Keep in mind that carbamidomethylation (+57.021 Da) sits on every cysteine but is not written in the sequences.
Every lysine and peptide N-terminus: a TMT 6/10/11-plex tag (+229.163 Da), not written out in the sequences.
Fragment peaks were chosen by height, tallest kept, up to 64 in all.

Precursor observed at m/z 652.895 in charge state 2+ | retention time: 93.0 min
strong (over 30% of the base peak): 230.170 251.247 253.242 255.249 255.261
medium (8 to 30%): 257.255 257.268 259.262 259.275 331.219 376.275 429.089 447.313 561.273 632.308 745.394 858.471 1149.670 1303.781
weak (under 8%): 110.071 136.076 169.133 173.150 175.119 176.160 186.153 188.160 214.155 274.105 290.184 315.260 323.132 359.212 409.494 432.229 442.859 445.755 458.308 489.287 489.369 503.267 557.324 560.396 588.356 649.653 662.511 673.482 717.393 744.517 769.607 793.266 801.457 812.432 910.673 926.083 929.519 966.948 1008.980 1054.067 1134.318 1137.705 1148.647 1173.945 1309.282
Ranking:
1) ESDALLAK (0.99)
PTMs: only the fixed ones | Elemental formula: C52[13C]8H103N11[15N]2O18 | Intensity explained: 26% | Protein match: threonine--tRNA ligase (A0A3Q2DYR6)
Peak identities: 230.170: tag ion | 331.219: a1+ | 359.212: b1+ | 376.275: y1+ | 447.313: y2+ | 560.396: y3+ | 561.273: b3+ | 632.308: b4+ | 673.482: y4+ | 717.393: a5+ | 744.517: y5+ | 745.394: b5+ | 858.471: b6+ | 929.519: b7+

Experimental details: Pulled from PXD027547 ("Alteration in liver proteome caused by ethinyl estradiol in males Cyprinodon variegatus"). The sample comes from Cyprinodon variegatus. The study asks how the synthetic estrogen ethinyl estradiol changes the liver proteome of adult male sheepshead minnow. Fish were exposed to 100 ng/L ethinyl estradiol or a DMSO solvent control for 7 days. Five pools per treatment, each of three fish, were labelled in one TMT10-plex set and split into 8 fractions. The sample: run type: fraction series; material: liver; sex: male; TMT mix: 5 ethinyl estradiol 100 ng/L pools and 5 solvent control (DMSO) pools; time: 7 days exposure. Protease used: trypsin. MS used: LTQ Orbitrap Elite.